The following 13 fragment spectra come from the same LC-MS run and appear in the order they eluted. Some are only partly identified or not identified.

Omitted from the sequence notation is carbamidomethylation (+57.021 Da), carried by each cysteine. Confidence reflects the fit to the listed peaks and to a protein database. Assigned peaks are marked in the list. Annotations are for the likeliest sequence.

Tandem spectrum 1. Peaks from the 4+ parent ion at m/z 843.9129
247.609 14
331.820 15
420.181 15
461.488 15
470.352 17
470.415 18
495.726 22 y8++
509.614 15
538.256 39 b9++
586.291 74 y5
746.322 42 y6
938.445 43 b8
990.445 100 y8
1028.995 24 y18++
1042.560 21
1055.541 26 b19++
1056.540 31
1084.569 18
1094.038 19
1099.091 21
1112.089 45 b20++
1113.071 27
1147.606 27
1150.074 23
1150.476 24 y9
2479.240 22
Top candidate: N(+0.98)GRPHEFVHLQPARPISTALCPFCPGQER (confidence 65%); or another sequence or form (confidence 35%)

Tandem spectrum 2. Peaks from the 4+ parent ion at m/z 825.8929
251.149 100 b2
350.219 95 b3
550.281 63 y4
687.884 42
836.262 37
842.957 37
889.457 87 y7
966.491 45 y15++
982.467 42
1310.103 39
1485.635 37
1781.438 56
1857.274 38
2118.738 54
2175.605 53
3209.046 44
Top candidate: IHVIGASNEQN(+0.98)GM(+15.99)FSVEKHEWPIEPFMR at M+1 (confidence 45%); or IHVIGASN(+0.98)EQNGM(+15.99)FSVEKHEWPIEPFMR at M+1 (confidence 10%); or another sequence or form (confidence 45%)

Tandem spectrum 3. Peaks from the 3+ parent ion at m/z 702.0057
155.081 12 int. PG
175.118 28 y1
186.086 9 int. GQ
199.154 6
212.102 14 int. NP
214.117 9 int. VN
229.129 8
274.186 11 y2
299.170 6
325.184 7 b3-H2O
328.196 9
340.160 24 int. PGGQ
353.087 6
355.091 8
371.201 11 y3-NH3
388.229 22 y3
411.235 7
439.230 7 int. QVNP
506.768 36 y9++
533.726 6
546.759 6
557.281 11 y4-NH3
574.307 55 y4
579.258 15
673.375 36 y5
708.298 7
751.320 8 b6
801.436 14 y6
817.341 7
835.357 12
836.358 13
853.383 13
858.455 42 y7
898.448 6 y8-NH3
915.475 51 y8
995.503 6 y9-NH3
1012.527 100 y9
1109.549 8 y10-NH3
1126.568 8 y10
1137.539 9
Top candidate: ITQLIEQVNPGGQVWNVR + an iron(III) ion in place of three protons (+52.911 Da) (site open) (confidence 90%)

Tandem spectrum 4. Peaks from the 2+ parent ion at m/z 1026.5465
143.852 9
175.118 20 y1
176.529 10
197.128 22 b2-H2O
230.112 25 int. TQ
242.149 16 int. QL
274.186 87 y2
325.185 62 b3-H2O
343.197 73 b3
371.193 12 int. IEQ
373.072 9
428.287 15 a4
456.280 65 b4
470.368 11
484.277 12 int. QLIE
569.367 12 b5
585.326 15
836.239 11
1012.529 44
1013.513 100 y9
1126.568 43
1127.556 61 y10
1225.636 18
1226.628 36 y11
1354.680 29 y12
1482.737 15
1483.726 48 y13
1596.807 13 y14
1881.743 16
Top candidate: ITQLIEQVNPGGQVWN(+0.98)VR (confidence 90%); or ITQLIEQVN(+0.98)PGGQVWNVR (confidence 5%)
The doubt is over which residue is modified.
Mods: deamidation on N16 | Monoisotopic mass: 2051.0800 Da

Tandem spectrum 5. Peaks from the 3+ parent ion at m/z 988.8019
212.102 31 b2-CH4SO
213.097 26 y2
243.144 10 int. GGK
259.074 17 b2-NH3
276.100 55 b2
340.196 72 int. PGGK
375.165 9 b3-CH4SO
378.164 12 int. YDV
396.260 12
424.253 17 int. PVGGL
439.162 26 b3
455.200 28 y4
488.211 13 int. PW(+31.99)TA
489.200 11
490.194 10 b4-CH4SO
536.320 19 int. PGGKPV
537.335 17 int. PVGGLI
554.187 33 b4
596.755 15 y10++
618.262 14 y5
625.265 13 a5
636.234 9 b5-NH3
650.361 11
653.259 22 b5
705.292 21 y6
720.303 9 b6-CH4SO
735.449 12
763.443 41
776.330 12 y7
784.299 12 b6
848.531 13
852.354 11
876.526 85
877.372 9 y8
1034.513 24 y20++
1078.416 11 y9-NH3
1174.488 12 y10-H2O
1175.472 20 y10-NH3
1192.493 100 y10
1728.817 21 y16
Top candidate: M(+15.99)QYDVMIPGGKPVGGLIPW(+31.99)TASYNQGH (confidence 90%)
Mods: oxidation on M1 and dioxidation on W19 | Monoisotopic mass: 2963.3946 Da

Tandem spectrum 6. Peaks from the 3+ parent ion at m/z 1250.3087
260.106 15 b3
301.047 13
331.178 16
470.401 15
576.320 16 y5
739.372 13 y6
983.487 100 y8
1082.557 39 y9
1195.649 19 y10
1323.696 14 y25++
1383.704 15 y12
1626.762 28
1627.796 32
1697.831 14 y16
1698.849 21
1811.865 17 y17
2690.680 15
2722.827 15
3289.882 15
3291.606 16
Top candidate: MAGVGGQGVVTGSHILSTAVINAGGESTIVPFYGSEKR at M+2 (confidence 90%)
Mods: none | Monoisotopic mass: 3745.9098 Da

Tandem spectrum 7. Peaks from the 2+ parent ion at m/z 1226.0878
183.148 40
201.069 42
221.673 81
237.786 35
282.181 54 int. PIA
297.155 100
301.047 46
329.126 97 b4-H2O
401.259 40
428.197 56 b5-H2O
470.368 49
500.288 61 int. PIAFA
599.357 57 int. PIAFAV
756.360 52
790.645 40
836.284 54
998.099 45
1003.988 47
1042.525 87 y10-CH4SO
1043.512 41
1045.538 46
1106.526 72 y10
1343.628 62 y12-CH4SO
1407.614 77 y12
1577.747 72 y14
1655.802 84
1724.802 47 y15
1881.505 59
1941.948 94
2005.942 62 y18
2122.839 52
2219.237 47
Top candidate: AGMSVPIAFAVWDGANIERN(+0.98)GM(+15.99)K (confidence 55%); or another sequence or form (confidence 45%)

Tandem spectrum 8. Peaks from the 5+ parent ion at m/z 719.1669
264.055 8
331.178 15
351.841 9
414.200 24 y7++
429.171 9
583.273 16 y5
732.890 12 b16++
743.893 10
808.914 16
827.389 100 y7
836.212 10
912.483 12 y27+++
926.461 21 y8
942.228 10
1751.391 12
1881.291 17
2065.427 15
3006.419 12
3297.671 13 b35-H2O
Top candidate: MAGVGGQGVVTGSHILSTAVINAGGESTIVPFYGSEK at M+1 (confidence 55%); or another sequence or form (confidence 45%)

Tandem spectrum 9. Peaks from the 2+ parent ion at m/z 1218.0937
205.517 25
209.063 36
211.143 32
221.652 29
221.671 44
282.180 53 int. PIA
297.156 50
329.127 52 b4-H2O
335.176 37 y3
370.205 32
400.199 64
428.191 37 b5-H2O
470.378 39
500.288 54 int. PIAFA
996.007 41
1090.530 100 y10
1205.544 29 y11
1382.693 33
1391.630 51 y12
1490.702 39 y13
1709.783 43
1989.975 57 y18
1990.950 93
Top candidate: AGMSVPIAFAVWDGANIERN(+0.98)GMK (confidence 85%); or another sequence or form (confidence 15%)
Mods: deamidation on N20 | Monoisotopic mass: 2434.1773 Da

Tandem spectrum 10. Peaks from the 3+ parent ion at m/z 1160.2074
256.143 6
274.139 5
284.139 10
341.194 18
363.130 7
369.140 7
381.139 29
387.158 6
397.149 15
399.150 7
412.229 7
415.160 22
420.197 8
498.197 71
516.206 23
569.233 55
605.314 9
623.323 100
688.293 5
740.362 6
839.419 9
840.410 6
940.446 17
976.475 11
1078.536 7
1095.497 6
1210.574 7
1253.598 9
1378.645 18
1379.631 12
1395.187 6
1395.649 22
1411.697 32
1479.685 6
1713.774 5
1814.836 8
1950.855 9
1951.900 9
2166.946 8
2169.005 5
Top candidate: not identified

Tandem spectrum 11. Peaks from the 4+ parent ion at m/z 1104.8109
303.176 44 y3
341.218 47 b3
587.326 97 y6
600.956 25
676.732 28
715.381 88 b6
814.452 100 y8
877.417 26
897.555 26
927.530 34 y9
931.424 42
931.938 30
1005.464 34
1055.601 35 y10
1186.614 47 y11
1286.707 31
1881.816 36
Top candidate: NILCLTGDYPTVGDHKEAKPVYDLDSVQVMQLVQGLNAGR at M+2 (confidence 60%); or another sequence or form (confidence 40%)

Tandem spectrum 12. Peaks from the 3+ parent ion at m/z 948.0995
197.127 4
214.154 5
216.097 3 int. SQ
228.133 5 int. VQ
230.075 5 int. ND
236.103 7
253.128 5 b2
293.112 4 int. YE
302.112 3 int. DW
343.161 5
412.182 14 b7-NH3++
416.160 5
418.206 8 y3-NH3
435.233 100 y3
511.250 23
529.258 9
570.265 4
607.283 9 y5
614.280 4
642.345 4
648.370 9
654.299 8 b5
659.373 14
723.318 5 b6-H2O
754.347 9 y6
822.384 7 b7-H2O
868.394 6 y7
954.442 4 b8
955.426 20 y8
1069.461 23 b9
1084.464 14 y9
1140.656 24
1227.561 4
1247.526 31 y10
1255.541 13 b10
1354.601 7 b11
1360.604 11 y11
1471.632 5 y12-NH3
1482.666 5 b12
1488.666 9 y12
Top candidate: VH(+15.99)SQWSVNDWVQIYESNFGDPYR (confidence 70%); or VHSQW(+15.99)SVNDWVQIYESNFGDPYR (confidence 5%); or another sequence or form (confidence 25%)
The doubt is over which residue is modified.

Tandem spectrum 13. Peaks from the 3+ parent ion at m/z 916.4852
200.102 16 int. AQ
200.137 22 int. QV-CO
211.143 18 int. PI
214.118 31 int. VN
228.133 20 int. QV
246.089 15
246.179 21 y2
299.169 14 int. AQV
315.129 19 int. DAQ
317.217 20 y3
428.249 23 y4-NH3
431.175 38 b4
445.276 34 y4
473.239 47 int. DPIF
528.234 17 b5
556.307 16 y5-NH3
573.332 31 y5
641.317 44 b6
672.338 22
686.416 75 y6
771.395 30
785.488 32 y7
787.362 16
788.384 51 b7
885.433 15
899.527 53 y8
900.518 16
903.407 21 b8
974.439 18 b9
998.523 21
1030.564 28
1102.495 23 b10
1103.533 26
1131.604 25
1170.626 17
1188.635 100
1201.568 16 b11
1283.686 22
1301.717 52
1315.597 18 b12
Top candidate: SVEDPIFDAQVNILGTM(+15.99)NVLQQAVK at M+2 (confidence 75%); or SVEDP(+15.99)IFDAQVNILGTMNVLQQAVK at M+2 (confidence 10%)
The doubt is over which residue is modified.

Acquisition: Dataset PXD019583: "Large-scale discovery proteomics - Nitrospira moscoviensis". The sample comes from Nitrospira moscoviensis. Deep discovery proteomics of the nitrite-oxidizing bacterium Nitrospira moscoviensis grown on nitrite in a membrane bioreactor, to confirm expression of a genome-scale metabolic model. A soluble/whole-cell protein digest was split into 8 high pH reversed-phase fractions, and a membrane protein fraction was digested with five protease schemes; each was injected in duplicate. Sample details: run type: fraction series; strain: M-1; genome: NZ_CP011801.1; material: cells; medium: NOB mineral salts medium with nitrite; setting: membrane bioreactor, steady state; extract: soluble protein fraction, high pH reversed-phase fractionated; fraction: high pH fraction 7. Proteolysis was carried out with trypsin. The instrument in this experiment was Q Exactive.